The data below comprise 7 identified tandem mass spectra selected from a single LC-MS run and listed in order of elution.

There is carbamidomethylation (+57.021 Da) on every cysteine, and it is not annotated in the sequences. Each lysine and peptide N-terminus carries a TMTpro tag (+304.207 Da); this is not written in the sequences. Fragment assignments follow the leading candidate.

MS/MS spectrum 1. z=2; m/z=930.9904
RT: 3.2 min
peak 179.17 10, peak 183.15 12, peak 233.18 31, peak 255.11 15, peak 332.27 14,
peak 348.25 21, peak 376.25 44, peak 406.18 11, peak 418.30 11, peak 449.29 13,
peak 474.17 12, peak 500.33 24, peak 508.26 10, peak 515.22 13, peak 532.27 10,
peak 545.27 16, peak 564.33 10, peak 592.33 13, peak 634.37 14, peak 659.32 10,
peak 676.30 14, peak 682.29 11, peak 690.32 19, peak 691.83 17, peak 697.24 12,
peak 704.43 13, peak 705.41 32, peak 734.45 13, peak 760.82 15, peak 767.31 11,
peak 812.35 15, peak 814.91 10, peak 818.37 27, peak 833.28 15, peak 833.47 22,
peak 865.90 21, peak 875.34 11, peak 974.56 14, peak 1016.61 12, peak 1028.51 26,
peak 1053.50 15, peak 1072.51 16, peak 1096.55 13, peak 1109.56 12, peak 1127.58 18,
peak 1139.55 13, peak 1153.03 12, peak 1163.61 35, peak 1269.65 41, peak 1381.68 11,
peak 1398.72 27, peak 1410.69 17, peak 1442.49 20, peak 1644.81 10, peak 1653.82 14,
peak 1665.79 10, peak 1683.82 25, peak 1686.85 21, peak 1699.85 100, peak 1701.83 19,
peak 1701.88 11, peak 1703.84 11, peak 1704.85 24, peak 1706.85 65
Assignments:
a1	348.25
b1	376.25
y4-NH3	515.22
a3	564.33
b3	592.33
y6	690.32
b4	705.41
y7	818.37
b5	833.47
y9	1028.51
y10-NH3	1139.55
y11	1269.65
y12-NH3	1381.68
y12	1398.72
b13	1686.85
Best match: ASEIQPLQGTNENR (confidence 99%)
Calculated monoisotopic mass: 1859.9662 Da
Backbone bonds with an ion: 8 of 13
Stretches of unproven order: P6-L7, G9-N13

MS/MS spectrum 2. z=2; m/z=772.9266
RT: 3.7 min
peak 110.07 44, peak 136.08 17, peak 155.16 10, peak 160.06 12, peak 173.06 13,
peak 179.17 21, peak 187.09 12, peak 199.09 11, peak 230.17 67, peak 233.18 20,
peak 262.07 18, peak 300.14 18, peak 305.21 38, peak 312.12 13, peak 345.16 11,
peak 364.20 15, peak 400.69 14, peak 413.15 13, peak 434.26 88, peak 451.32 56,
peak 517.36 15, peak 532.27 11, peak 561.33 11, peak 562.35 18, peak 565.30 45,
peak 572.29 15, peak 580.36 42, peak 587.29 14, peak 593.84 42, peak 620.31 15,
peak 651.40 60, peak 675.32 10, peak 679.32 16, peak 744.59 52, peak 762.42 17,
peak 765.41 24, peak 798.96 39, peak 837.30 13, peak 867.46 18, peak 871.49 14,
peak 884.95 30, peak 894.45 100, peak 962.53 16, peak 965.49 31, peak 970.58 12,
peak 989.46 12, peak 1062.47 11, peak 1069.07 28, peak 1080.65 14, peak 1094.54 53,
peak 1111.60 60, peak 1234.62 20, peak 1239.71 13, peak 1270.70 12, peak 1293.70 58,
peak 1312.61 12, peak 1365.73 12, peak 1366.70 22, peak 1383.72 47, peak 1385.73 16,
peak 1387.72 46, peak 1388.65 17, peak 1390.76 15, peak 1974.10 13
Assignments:
intact tag	305.21
b1	434.26
y1	451.32
y2-H2O	562.35
b2	565.30
y2	580.36
y3	651.40
y4-H2O	762.42
b4	765.41
b5	894.45
b6	965.49
b7	1094.54
y7	1111.60
Best match: EMTVEAEK (confidence 99%)
Calculated monoisotopic mass: 1543.8413 Da
Backbone bonds with an ion: 6 of 7
Stretches of unproven order: T3-V4

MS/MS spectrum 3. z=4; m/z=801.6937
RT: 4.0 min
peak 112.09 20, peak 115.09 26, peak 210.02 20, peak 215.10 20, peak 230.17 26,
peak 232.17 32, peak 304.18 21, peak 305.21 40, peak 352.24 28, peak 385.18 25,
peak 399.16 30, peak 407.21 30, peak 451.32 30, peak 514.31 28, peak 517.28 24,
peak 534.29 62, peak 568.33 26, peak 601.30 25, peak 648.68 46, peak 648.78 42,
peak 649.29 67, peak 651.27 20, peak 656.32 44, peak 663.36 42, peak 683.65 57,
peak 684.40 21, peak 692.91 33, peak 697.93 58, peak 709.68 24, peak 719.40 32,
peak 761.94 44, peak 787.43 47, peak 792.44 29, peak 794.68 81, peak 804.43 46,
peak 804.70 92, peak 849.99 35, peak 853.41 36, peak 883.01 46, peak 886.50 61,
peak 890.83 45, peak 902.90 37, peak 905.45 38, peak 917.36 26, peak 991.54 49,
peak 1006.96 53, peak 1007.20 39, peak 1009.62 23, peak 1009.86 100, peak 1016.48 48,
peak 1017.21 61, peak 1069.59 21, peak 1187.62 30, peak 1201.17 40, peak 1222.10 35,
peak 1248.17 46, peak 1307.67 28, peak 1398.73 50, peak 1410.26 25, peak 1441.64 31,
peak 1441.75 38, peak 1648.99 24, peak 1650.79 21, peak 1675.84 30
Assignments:
intact tag	305.21
y1	451.32
b2	534.29
y7++	697.93
b7++	719.40
y4	792.44
y15+++	890.83
b10++	905.45
b6-NH3	1307.67
Best match: NDDDQKIEQDGIKPEDK (confidence 90%)
Calculated monoisotopic mass: 3202.7464 Da
Backbone bonds with an ion: 5 of 16
Stretches of unproven order: N1-D2, D3-I7, E8-D10, G11-K13, P14-D16

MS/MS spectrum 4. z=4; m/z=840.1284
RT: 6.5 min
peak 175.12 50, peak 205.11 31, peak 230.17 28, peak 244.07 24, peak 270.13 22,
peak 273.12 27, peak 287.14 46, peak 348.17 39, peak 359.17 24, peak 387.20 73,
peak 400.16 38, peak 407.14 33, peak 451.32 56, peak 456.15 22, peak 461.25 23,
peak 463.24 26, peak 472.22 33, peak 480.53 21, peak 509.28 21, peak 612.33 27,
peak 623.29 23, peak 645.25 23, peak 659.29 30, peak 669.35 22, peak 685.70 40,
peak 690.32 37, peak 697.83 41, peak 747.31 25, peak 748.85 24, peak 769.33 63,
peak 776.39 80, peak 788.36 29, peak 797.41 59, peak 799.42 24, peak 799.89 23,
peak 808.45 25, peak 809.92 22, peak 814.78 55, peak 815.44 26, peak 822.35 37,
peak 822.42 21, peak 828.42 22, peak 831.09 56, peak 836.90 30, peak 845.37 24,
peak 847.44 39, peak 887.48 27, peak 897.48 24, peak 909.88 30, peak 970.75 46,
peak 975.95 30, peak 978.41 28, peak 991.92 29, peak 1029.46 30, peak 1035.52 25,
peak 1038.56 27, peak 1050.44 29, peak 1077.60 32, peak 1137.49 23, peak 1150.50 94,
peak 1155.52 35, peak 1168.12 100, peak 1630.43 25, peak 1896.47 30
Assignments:
y1	175.12
y2-NH3	273.12
y3	387.20
b3	612.33
y13-H2O++	623.29
b4	669.35
b5	797.41
y10	978.41
y12	1150.50
Best match: YGSGQQCCYTADGTQLLTADSSGGSTPDR (confidence 90%)
Calculated monoisotopic mass: 3356.4846 Da
Backbone bonds with an ion: 7 of 28
Stretches of unproven order: Y1-S3, Q6-L17, T18-A19, D20-T26, P27-D28

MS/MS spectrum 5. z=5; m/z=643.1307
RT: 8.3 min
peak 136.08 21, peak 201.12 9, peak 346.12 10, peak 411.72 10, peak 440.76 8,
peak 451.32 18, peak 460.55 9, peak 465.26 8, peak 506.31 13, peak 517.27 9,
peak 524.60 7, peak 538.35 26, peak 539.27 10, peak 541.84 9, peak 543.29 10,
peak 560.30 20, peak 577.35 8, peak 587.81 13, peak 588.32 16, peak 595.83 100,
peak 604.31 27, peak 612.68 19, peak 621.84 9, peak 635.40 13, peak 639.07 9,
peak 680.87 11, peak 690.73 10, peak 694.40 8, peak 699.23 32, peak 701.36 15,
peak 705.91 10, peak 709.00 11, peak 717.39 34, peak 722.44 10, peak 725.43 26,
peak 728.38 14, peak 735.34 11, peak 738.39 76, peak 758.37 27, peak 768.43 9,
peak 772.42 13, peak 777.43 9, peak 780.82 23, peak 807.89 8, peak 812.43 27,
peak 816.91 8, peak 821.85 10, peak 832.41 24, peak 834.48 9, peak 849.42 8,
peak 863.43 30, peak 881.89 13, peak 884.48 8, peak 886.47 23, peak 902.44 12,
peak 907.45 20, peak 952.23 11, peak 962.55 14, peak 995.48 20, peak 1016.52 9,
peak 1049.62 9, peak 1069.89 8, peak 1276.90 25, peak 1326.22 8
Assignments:
y1	451.32
y2	538.35
b7++	587.81
b7++ iso1	588.32
y3	635.40
y4	722.44
b10++	758.37
b13-H2O++	907.45
b15++	1016.52
Best match: DRWPEVSPEDTQSLSLSEESPSK (confidence 90%)
Calculated monoisotopic mass: 3210.6178 Da
Backbone bonds with an ion: 7 of 22
Stretches of unproven order: D1-S7, P8-D10, T11-S15, L16-E19

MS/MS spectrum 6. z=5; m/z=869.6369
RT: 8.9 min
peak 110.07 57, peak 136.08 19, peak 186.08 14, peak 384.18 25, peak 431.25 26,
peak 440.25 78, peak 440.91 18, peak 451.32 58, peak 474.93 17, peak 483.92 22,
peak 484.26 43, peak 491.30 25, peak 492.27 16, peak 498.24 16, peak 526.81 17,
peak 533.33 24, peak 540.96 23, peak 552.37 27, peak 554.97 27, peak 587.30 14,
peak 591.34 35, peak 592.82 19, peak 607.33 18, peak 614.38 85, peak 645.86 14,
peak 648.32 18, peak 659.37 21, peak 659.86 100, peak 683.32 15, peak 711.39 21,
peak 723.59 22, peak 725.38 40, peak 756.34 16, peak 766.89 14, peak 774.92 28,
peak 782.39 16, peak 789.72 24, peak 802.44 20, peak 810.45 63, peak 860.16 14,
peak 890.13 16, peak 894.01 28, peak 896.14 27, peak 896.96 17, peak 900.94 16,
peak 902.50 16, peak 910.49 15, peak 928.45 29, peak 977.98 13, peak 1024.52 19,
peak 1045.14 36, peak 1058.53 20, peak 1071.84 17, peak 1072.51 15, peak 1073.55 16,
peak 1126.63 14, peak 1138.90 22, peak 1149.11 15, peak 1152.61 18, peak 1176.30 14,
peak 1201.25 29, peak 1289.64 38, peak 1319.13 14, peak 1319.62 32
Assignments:
H immonium	110.07
Y immonium	136.08
b6+++	440.25
y1	451.32
b7+++	483.92
b3++	491.30
b4++	526.81
b5++	591.34
y2	614.38
b6++	659.86
b7++	725.38
b8++	774.92
y4	802.44
b9++	810.45
b14-NH3++	1073.55
b25+++	1138.90
y20-NH3++	1319.13
y20-NH3++ iso1	1319.62
Best match: KEDAEHMVAAQQDTLDADIHIETEDQGMYK (confidence 90%)
Calculated monoisotopic mass: 4343.1508 Da
Backbone bonds with an ion: 11 of 29
Stretches of unproven order: K1-D3, A10-D25, G27-M28

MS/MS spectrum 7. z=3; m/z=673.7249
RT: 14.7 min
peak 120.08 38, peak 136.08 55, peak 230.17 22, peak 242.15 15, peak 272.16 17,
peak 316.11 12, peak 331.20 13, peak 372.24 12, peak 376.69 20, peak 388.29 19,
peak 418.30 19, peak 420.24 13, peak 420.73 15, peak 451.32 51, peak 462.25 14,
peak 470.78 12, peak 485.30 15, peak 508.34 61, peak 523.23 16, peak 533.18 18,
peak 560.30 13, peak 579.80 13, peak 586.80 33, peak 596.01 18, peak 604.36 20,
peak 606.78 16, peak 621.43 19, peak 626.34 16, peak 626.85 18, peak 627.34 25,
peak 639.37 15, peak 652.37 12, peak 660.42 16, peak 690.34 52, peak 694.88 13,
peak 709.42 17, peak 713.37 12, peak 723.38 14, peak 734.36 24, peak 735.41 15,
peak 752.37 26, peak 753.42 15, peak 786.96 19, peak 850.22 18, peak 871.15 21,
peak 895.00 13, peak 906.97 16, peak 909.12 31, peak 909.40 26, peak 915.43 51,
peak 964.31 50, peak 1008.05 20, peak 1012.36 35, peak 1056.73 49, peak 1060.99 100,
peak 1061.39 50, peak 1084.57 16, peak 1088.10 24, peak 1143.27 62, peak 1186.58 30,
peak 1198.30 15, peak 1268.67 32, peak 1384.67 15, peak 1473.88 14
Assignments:
Y immonium	136.08
y1	451.32
y2	508.34
y3	621.43
b3-H2O	734.36
b3	752.37
b4	915.43
b7	1186.58
Best match: CWTYLTGVILGK (confidence 99%)
Calculated monoisotopic mass: 2018.1520 Da
Backbone bonds with an ion: 6 of 11
Stretches of unproven order: C1-T3, L5-G7, V8-I9

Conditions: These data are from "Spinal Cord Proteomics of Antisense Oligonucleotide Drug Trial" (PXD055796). The analysed material came from Homo sapiens. Peptides were produced with trypsin as the protease. Instrument: Orbitrap Astral, HCD.